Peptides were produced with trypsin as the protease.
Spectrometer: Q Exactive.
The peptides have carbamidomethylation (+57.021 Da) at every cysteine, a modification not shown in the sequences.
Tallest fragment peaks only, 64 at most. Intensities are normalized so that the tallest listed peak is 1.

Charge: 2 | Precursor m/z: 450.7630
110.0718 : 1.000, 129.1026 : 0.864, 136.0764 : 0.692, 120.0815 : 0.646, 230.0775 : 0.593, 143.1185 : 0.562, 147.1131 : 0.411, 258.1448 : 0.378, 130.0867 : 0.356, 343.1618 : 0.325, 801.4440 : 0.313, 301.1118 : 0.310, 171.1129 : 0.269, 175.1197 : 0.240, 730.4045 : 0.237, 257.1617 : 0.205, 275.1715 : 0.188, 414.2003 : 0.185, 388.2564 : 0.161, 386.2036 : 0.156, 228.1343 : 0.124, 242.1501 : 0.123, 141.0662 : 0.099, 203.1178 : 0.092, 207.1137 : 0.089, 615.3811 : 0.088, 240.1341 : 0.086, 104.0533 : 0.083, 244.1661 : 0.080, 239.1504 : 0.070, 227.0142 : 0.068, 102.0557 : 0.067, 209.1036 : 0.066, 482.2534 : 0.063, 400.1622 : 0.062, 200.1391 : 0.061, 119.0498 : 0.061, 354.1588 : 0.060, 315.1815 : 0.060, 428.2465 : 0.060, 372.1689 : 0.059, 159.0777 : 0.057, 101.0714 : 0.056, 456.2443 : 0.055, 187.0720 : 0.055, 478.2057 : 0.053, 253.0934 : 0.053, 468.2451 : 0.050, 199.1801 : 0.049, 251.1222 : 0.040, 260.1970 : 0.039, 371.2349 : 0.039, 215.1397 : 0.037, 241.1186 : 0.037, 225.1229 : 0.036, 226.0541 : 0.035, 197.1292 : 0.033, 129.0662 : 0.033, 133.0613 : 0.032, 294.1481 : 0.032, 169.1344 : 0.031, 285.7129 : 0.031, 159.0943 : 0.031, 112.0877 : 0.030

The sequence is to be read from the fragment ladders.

At charge 2+, a precursor m/z of 450.7630 gives a neutral mass of 899.511 Da.

Start at 19.018 (water plus a proton) and follow the y series from the C-terminus:
y1 147.1131: +128.0953 = K
y2 275.1715: +128.0584 = Q
y3 388.2564: +113.0849 = L/I
y5 615.3811: +227.1247 = a gap that could be A + R, or L/I + N, or Q + V
y6 730.4045: +115.0234 = D
y7 801.4440: +71.0395 = A
Subtracting the last y ion from MH+: 99.07 = V

Combined: VAD[227.1247]LQK. These steps give only the mass of each gap. Each L may be isoleucine.

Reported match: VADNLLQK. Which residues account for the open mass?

227.1247 = NL (calculated 227.127)
Calculated mass 899.508 Da; observed 899.511 Da.

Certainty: 0.99
Fragment ions: y1 at 147.1131, y2 at 275.1715, y3 at 388.2564, y5 at 615.3811, y6 at 730.4045, y7 at 801.4440, b2 at 171.1129, y1-H2O at 129.1026, y1-NH3 at 130.0867, y2-H2O at 257.1617, y3-NH3 at 371.2349, a2 at 143.1185, a3 at 258.1448, internal-ADN at 301.1118, internal-DNL at 343.1618, internal-ADNL at 414.2003, internal-DNLL at 456.2443, Imm-Q at 101.0714